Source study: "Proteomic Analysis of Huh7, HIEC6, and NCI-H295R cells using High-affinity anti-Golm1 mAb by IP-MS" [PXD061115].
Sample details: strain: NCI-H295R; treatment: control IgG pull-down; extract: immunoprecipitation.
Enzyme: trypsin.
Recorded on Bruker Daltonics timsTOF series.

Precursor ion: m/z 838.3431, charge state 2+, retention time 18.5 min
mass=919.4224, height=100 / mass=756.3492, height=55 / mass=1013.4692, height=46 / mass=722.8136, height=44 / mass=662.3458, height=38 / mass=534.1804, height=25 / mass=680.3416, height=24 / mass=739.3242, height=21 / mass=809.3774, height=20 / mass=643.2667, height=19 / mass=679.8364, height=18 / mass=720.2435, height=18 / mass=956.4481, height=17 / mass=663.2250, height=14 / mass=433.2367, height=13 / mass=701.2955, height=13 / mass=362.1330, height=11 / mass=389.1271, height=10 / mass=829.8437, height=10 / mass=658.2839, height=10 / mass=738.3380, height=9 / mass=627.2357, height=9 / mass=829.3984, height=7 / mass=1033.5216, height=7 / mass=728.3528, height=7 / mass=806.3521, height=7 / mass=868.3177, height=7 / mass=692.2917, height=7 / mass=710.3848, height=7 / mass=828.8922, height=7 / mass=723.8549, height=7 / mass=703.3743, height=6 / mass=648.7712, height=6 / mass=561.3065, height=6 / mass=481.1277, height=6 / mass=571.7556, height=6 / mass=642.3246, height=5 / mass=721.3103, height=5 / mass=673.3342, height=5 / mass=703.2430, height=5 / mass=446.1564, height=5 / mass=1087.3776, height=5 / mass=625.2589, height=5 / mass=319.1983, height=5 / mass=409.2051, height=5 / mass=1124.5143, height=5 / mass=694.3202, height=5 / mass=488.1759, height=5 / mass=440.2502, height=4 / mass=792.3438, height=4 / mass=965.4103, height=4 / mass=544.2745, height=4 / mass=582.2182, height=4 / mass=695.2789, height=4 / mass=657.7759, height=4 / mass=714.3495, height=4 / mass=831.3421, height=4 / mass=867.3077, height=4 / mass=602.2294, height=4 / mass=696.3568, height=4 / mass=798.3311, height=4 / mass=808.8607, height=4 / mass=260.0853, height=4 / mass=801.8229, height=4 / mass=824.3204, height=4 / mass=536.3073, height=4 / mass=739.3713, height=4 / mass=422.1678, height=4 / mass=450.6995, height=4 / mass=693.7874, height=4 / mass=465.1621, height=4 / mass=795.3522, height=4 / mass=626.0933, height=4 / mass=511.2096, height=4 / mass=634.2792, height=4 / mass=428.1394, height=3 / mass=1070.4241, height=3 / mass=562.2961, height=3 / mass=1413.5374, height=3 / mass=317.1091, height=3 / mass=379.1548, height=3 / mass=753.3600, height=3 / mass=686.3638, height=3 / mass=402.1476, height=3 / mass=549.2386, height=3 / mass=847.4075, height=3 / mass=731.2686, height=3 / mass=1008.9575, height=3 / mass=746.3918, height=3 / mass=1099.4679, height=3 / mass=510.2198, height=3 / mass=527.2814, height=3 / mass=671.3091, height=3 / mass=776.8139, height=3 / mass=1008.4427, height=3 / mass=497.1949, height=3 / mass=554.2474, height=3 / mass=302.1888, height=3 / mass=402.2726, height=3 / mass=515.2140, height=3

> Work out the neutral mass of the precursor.
1674.672 Da, from (m/z − 1.00728) × 2.

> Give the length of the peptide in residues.
It has 15 residues.

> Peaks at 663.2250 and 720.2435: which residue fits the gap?
That is a gap of 57.0185, so it matches glycine (G) (residue mass 57.0215).

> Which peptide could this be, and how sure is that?
[Gln->pyro-Glu]-QYSGDEGFM[Oxidation]TQNTAK
P(correct): 99%
Next best: none

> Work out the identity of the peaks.
260.09 = int(SGD) | 319.20 = y3 | 362.13 = b3 | 389.13 = int(SGDE) | 433.24 = y4 | 534.18 = b5 | 544.27 = y5-NH3 | 561.31 = y5 | 571.76 = y10 2+ | 648.77 = y12-H2O 2+ | 657.78 = y12 2+ | 662.35 = y6 | 663.23 = b6 | 692.29 = y13-H2O 2+ | 701.30 = y13 2+ | 720.24 = b7 | 792.34 = y7-NH3 | 809.38 = y7 | 829.84 = p-NH3 2+ | 867.31 = b8 | 956.45 = y8 | 1013.47 = y9 | 1124.51 = y10-H2O
Likely interfering peptide: NDSPTQIPVSSDVC[Carbamidomethyl]R (2+), giving 317.11 = b3 | 549.24 = y4 | 643.27 = b6 | 756.35 = b7 | 919.42 = y8